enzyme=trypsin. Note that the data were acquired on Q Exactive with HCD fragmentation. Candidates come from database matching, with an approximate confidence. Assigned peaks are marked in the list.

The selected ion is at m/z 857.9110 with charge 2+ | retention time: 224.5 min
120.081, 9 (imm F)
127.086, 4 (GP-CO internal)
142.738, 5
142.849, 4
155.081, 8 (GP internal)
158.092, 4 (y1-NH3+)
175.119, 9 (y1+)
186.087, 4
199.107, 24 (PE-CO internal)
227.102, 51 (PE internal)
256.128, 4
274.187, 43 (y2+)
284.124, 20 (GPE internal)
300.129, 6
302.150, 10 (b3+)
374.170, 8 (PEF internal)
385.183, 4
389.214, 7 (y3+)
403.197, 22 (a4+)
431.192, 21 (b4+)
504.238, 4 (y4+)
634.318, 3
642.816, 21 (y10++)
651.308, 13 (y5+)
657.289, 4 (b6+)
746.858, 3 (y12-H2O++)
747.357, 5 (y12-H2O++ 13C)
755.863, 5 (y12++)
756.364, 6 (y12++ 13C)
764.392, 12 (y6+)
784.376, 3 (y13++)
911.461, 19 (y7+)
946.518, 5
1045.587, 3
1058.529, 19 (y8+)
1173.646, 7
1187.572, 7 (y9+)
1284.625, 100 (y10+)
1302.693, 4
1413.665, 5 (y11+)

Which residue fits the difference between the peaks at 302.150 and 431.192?
Delta = 129.042; match: glutamate (E) (residue mass 129.043).

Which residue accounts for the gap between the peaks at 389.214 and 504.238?
The observed gap, 115.024, agrees with the residue mass of aspartate (D), 115.027.

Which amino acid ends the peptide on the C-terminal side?
That is arginine (R).

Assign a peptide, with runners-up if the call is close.
FGPEPEFFLFDDVR
Reliability: near certain
Competing matches: none found

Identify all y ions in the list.
y1, y2, y3, y4, y5, y6, y7, y8, y9, y10, y11, y12 and y13.